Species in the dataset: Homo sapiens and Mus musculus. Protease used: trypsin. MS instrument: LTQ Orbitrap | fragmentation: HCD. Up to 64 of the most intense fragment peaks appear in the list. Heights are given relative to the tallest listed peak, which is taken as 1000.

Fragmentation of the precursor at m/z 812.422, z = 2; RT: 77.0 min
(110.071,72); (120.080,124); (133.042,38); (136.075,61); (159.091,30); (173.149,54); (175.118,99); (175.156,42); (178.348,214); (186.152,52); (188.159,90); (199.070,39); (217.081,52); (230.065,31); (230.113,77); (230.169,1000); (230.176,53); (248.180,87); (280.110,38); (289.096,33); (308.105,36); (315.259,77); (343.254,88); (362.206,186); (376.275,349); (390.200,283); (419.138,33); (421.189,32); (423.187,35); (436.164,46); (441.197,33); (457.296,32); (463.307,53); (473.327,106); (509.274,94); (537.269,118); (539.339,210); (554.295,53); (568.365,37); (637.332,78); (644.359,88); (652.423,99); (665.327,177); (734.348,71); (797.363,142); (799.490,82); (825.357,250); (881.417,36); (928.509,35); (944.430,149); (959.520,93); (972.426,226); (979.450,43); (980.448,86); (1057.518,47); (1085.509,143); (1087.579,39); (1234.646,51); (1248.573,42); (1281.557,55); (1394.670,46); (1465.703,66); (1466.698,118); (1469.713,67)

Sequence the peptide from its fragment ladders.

The precursor sits at m/z 812.422 with charge 2+, so the neutral mass is 1622.829 Da.

From the C-terminus, the y series, with water plus one proton (19.018) as its origin:
y1 376.275: +357.257 = K(+229.16)
y2 539.339: +163.064 = Y
y3 652.423: +113.084 = L/I
y4 799.490: +147.067 = F
y5 959.520: +160.030 = C(+57.02)
y6 1087.579: +128.059 = Q
y7 1234.646: +147.067 = F
What remains between the final y ion and the whole peptide (MH+)? 389.19 = C(+57.02) with the terminal +229.16

b-ion ladder, read starting at the N-terminus, from a single proton (1.007):
b1 390.200: +389.193 = C(+57.02) with the terminal +229.16
b2 537.269: +147.069 = F
b3 665.327: +128.058 = Q
b4 825.357: +160.030 = C(+57.02)
b5 972.426: +147.069 = F
b6 1085.509: +113.083 = L/I
b7 1248.573: +163.064 = Y
Mass difference, last b ion to MH+ minus H2O: 357.25 = K(+229.16)

Calculated mass 1622.835 Da; matched peptide [TMT6plex]-C[Carbamidomethyl]FQC[Carbamidomethyl]FLYK[TMT6plex]. The mass differences alone cannot distinguish L from I.

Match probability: 99%
Fragment assignments: 120.080 (imm(F)); 133.042 (imm(C(cam))); 136.075 (imm(Y)); 230.169 (tag ion); 280.110 (internal C[Carbamidomethyl]F-28); 289.096 (internal QC[Carbamidomethyl]); 308.105 (internal C[Carbamidomethyl]F); 362.206 (a1); 376.275 (y1); 390.200 (b1); 421.189 (internal C[Carbamidomethyl]FL); 436.164 (internal FQC[Carbamidomethyl]); 509.274 (a2); 537.269 (b2); 539.339 (y2); 637.332 (a3); 652.423 (y3); 665.327 (b3); 797.363 (a4); 799.490 (y4); 825.357 (b4); 944.430 (a5); 959.520 (y5); 972.426 (b5); 1057.518 (a6); 1085.509 (b6); 1087.579 (y6); 1234.646 (y7); 1248.573 (b7)